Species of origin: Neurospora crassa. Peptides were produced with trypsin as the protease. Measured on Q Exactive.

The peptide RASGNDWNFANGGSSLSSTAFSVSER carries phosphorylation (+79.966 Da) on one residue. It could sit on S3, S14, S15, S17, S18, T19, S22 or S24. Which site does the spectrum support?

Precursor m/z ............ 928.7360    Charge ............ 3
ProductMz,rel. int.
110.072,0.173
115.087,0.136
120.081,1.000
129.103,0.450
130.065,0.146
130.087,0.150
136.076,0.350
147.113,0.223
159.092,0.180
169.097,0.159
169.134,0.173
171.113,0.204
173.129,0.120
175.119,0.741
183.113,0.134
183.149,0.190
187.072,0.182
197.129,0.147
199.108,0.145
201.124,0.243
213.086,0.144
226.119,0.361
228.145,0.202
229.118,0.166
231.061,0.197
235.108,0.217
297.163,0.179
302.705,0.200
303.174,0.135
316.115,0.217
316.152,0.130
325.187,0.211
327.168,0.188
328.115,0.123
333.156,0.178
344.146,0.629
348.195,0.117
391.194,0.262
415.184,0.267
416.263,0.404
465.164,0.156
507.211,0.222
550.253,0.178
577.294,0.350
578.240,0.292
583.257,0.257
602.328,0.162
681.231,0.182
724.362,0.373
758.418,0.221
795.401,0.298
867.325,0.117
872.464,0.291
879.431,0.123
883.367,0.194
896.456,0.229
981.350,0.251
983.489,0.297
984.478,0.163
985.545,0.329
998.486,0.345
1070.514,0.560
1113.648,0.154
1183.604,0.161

The modification sits at S3, so the peptide is RAS[Phospho]GNDWNFANGGSSLSSTAFSVSER. b6+ at 681.231, b7+ at 867.325 and b8+ at 981.350 can be matched with the modification on S3, but not with it on S14. Ion(s) b6+ at 681.231, b7+ at 867.325 and b8+ at 981.350: match for S3, no match for S15. Localization to S3 is in line with b6+ at 681.231, b8+ at 981.350 and y10+ at 1070.514; localization to S17 is not.

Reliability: very high
Annotation: 120.081 = imm(F); 159.092 = imm(W); 175.119 = y1+; 228.145 = b2+; 297.163 = b3-H3PO4+; 316.152 = int. VSE; 333.156 = int. NFA; 391.194 = y3+; 577.294 = y5+; 583.257 = b6-H3PO4+; 681.231 = b6+; 724.362 = y6+; 795.401 = y7+; 867.325 = b7+; 879.431 = y8-NH3+; 883.367 = b8-H3PO4+; 896.456 = y8+; 981.350 = b8+; 983.489 = y9+; 1070.514 = y10+; 1183.604 = y11+